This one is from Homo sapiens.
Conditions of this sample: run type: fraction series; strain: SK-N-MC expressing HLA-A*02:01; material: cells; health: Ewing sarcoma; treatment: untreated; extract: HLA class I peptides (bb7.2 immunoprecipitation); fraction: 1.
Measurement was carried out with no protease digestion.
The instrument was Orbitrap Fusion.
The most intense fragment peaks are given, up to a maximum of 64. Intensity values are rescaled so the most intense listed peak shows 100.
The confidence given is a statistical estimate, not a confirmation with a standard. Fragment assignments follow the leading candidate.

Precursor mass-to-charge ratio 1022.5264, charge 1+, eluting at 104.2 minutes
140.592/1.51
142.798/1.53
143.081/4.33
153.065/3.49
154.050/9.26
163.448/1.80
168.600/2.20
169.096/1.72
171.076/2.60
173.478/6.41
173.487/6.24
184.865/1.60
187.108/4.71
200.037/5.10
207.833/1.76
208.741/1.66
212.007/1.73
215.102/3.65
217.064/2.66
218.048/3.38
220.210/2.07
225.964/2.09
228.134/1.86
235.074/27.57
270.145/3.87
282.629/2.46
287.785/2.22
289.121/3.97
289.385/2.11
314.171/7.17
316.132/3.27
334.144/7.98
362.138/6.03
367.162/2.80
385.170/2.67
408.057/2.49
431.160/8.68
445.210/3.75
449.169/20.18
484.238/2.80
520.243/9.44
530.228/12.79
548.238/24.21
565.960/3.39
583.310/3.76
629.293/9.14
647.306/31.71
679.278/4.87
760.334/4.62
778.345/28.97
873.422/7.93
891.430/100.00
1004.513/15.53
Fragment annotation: b2-CH4SO (171.076), internal VD-CO (187.108), internal VD (215.102), b2 (235.074), b3-CH4SO (270.145), internal VDV (314.171), b3 (334.144), internal M[+15.9949]VD (362.138), b4-CH4SO (385.170), b4-H2O (431.160), internal DVVM (445.210), b4 (449.169), b5-CH4SO (484.238), a5 (520.243), b5-H2O (530.228), b5 (548.238), b6-CH4SO (583.310), b6-H2O (629.293), b6 (647.306), b7-H2O (760.334), b7 (778.345), b8-H2O (873.422), b8 (891.430), precursor-H2O (1004.513)
Best candidate: SM[+15.9949]VDVVMLL (confident)
PTMs: oxidation on M2
Chemical formula: C44H79N9O14S2
Theoretical neutral mass: 1021.5188 Da
Share of listed intensity explained: 80%
Bond coverage: 7 of 8
Protein match: Large proline-rich protein BAG6 (BAG6, P46379)
Position in protein: 763-771
Neutral mass: 1021.519 Da
Residues the ladder does not order: S1-M2